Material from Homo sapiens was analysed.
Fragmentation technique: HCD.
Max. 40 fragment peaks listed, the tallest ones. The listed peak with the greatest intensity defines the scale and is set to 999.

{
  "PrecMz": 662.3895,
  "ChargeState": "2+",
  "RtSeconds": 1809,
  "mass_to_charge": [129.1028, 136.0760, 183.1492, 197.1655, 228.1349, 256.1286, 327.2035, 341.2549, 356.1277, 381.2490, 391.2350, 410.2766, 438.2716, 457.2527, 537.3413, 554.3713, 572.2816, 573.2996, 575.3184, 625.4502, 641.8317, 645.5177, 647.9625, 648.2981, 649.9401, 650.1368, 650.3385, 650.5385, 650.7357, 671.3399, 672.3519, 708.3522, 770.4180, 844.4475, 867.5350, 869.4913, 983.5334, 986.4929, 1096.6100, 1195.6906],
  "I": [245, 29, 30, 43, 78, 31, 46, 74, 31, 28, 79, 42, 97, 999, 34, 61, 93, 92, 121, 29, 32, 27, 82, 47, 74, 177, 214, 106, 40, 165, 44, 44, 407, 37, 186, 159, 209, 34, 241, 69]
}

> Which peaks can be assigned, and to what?
y_4: 457.2527
y_5 +D: 572.2816
y_6 +V: 671.3399
y_7 +V: 770.4180
y_8 +V: 869.4913
y_9 +N: 983.5334
y_10 +L: 1096.6100
y_11 +V: 1195.6906
b_3 +KVL: 341.2549
b_5 +NV: 554.3713
b_8 +VVD: 867.5350
b_4-NH3: 438.2716
b_5-NH3: 537.3413
internal LN: 228.1349
internal VLN: 327.2035

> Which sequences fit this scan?
1. KVLNVVVDPQGR [99%]